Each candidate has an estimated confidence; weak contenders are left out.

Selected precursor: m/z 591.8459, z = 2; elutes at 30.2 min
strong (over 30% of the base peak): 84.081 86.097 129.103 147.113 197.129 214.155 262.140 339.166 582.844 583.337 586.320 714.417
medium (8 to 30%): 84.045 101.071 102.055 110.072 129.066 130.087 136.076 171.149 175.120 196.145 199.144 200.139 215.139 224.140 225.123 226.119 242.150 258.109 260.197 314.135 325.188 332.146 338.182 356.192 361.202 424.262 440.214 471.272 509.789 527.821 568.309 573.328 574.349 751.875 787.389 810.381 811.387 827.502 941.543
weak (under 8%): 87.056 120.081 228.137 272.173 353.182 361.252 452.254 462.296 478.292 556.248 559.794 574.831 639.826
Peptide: QLNIKPQVDK (near certain, 99%)
Mods: none
Explained intensity: 67%
Backbone bonds with an ion: 7 of 9
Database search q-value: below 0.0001
Protein match: Adenosylhomocysteinase (SAH1, D7G8Q4)
Residues: 362-371
Species: Ectocarpus siliculosus
Measured neutral mass: 1181.677 Da
Stretches of unproven order: P6-V8
Ions assigned: 84.045 = immonium Q-NH3; 84.081 = immonium K-NH3; 86.097 = immonium L/I; 87.056 = immonium N; 101.071 = a1; 129.103 = y1-H2O; 130.087 = y1-NH3; 147.113 = y1; 200.139 = int. LN-CO; 214.155 = a2; 224.140 = b2-H2O; 225.123 = b2-NH3; 226.119 = int. PQ; 228.137 = int. LN; 242.150 = b2; 262.140 = y2; 325.188 = int. PQV; 338.182 = b3-H2O; 339.166 = b3-NH3; 356.192 = b3; 440.214 = int. PQVD; 452.254 = b4-NH3; 471.272 = y8 2+; 509.789 = b9-H2O 2+; 527.821 = y9 2+; 568.309 = y5-H2O; 582.844 = p-H2O 2+; 583.337 = p-NH3 2+; 586.320 = y5; 714.417 = y6; 827.502 = y7; 941.543 = y8

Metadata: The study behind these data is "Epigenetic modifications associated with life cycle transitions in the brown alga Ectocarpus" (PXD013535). Organism(s): Ectocarpus siliculosus. The sample: strain: Ec32; material: histones from isolated nuclei; extract: acid-extracted histones, SDS-PAGE gel band, protease digest. Protein digestion was performed with trypsin. Fragmentation by HCD; spectra measured on Q Exactive HF-X.